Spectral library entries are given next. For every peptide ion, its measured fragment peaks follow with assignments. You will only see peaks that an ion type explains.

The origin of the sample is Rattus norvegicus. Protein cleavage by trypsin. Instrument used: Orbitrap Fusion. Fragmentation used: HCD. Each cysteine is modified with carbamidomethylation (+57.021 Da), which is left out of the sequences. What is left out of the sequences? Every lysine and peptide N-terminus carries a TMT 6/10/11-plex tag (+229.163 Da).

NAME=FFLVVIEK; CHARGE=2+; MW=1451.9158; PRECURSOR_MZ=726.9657
# Mass	intensity	Ion
120.081	10	immonium F
185.165	3	internal LV-CO
213.159	3	internal LV
230.170	100	whole tag
233.165	6	internal FL-CO
261.159	7	internal FL
312.228	2	internal LVV
349.244	25	a1
360.228	6	internal FLV
376.276	31	y1
377.239	52	b1
459.297	2	internal FLVV
487.308	2	y2-H2O
496.312	18	a2
505.319	24	y2
524.307	58	b2
600.391	2	y3-H2O
609.397	13	a3
618.402	27	y3
637.391	61	b3
708.464	8	a4
717.471	26	y4
736.459	53	b4
807.533	3	a5
816.539	14	y5
835.528	23	b5
929.623	8	y6
948.612	6	b6
1076.691	8	y7
1077.656	3	b7
$$$$
Est. probability: 0.99

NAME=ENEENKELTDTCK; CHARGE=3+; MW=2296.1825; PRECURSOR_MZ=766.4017
# Mass	intensity	Ion
230.170	100	whole tag
331.218	4	a1
359.214	6	b1
376.277	36	y1
445.261	2	a2
473.256	5	b2
536.306	2	y2
574.304	3	a3
602.299	4	b3
637.355	7	y3
666.346	6	b7++
731.339	3	b4
752.379	3	y4
827.374	10	b5-H2O
830.926	4	b10++
845.386	3	b5
853.430	3	y5
966.518	3	y6
$$$$
Est. probability: 0.99

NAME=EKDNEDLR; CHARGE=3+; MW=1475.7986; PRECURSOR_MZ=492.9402
# Mass	intensity	Ion
158.092	8	y1-NH3
175.119	28	y1
230.170	18	whole tag
271.177	10	y2-NH3
288.203	100	y2
331.218	3	a1
358.740	2	b2++
359.213	5	b1
403.230	3	y3
416.253	25	b3++
473.274	10	b4++
537.796	11	b5++
586.304	3	b6-H2O++
586.796	4	b6-NH3++
595.309	59	b6++
646.315	9	y5
761.341	2	y6
$$$$
Est. probability: 0.99